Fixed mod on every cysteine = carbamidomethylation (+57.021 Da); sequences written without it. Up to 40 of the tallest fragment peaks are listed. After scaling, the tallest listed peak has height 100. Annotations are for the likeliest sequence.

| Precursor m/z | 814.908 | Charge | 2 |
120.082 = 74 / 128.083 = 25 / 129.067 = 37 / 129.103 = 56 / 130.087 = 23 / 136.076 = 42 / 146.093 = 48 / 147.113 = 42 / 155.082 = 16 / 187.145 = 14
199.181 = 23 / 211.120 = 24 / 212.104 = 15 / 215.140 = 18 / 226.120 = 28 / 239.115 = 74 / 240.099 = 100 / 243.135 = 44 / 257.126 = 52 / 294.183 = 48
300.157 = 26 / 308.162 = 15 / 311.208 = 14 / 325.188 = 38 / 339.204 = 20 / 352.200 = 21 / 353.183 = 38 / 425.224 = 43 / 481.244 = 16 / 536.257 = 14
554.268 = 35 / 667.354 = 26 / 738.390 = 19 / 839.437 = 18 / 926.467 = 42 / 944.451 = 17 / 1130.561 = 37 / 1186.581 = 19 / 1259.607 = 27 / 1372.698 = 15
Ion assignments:
120.082,Imm-F
129.103,y1-H2O
130.087,y1-NH3
147.113,y1
215.140,int(IE-CO)
239.115,b2-H2O
240.099,b2-NH3
243.135,int(IE)
257.126,b2
294.183,y2
300.157,int(IEG)
352.200,b3-H2O
353.183,b3-NH3
425.224,y3
481.244,b4-H2O
536.257,y4-H2O
554.268,y4
667.354,y5
738.390,y6
839.437,y7
926.467,y8
944.451,b9-H2O
1130.561,y10
1186.581,b11-H2O
1259.607,y11
1372.698,y12
Possible identities: {"QQIEGFSTALEMFK": "very high"}
Modifications: none; Theoretical neutral mass: 1627.7916 Da; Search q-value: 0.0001; Protein's organism: Kuenenia stuttgartiensis; Precursor neutral mass: 1627.801 Da; Order not fixed by the main ion series: G5-F6

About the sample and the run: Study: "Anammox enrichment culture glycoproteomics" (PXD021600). The study's record names Candidatus Kuenenia stuttgartensis and Candidatus Brocadia sapporoensis. Sample details: material: enrichment culture biomass. The peptides come from proteins digested with trypsin. The peptide ions were fragmented by HCD; the mass spectrometer was Q Exactive.